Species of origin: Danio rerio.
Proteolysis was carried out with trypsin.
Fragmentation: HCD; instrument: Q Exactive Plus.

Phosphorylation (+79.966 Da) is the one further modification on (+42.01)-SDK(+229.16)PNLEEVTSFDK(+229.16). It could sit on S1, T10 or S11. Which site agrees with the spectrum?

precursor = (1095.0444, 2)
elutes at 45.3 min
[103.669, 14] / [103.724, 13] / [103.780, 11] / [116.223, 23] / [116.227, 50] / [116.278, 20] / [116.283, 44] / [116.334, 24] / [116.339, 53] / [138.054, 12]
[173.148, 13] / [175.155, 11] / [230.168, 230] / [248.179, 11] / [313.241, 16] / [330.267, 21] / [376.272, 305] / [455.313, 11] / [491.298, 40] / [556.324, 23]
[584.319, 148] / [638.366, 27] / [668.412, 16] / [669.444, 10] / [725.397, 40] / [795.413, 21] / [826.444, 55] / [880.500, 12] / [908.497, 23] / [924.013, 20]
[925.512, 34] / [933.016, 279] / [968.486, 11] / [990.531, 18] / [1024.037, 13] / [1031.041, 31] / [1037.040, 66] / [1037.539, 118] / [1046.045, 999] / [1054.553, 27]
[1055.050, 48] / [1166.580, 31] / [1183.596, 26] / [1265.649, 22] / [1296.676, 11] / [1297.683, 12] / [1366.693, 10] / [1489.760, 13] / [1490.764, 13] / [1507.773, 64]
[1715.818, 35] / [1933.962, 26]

Site: S1. Peptide: (+42.01)-S(+79.97)DK(+229.16)PNLEEVTSFDK(+229.16). Modification at S1 explains y5 at 826.444, y12²⁺ at 933.016 and y11 at 1507.773; modification at T10 does not. Localization to S1 is in line with y5 at 826.444, y12²⁺ at 933.016 and y11 at 1507.773; localization to S11 is not.

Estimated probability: 0.99
Annotated peaks:
230.168 tag ion
376.272 y1
455.313 int K(+229.16)P
491.298 y2
584.319 b3-H3PO4
638.366 y3
725.397 y4
795.413 b5-H3PO4
826.444 y5
908.497 b6-H3PO4
924.013 y12-H2O²⁺
925.512 y6
933.016 y12²⁺
990.531 y13²⁺
1037.539 b7-H3PO4
1046.045 parent-H3PO4²⁺
1054.553 y7
1166.580 b8-H3PO4
1183.596 y8
1265.649 b9-H3PO4
1296.676 y9
1297.683 y9 isotope
1366.693 b10-H3PO4
1489.760 y11-H2O
1490.764 y11-H2O isotope
1507.773 y11
1715.818 b13-H3PO4